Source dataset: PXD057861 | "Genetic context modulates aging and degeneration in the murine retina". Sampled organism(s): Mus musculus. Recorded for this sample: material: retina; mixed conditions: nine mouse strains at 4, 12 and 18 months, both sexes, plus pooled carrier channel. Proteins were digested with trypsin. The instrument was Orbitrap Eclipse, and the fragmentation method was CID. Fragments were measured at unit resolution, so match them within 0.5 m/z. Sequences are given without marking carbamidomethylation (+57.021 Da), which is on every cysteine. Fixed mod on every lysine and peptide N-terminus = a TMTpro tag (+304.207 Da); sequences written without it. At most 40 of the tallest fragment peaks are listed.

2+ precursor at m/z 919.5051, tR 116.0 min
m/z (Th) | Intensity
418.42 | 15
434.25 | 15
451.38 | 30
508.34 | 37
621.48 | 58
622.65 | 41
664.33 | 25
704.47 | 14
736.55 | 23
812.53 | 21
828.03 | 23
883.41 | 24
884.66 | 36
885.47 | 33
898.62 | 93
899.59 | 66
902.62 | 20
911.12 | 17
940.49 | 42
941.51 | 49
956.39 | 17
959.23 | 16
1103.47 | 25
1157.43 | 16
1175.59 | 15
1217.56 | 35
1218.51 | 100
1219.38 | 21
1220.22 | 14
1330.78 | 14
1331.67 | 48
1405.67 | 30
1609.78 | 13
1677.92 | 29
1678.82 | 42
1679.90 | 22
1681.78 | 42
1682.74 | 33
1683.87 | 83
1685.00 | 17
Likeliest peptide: ETFCLFDIGK
Posterior probability: 0.99
Also possible: none close
Chemical formula: C72[13C]14H134N14[15N]4O23S
Calculated mass: 1836.9941 Da
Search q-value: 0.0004
Source protein: Interphotoreceptor matrix proteoglycan 1 (Impg1, Q8R1W8)
Protein's organism: Mus musculus
Order taken from the database: T2-L5
Matched peaks: 434.25 b1, 451.38 y1, 508.34 y2, 621.48 y3, 664.33 b3-18, 736.55 y4, 883.41 y5, 1217.56 b7, 1330.78 b8